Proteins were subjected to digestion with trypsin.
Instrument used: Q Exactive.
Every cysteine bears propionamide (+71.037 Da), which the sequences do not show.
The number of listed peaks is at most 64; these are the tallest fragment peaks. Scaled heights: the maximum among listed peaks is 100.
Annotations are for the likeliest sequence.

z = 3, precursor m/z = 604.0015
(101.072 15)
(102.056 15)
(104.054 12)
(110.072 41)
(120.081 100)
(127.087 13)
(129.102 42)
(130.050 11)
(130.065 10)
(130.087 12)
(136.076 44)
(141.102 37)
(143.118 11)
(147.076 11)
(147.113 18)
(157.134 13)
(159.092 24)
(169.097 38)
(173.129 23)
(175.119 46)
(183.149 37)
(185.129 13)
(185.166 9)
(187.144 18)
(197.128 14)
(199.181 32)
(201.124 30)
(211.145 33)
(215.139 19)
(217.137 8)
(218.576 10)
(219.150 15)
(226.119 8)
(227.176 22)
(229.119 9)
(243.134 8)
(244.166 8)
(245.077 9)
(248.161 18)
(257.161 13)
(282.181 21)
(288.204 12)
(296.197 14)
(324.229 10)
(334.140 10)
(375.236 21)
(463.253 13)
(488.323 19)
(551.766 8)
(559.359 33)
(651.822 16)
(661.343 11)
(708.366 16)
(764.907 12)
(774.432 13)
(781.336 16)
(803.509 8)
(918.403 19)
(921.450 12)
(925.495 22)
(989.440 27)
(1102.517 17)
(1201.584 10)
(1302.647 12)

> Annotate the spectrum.
102.056 is imm E, 110.072 is imm H, 129.102 is y1-H2O, 130.087 is y1-NH3, 141.102 is a2, 147.113 is y1, 169.097 is b2, 248.161 is y2, 282.181 is b3, 324.229 is int. PLI, 551.766 is y9^2+, 651.822 is y11^2+, 708.366 is y12^2+, 764.907 is y13^2+, 781.336 is y6, 918.403 is y7, 989.440 is y8, 1102.517 is y9, 1201.584 is y10, 1302.647 is y11

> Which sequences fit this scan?
* APLIITVIAHCTEETK: very high, 99%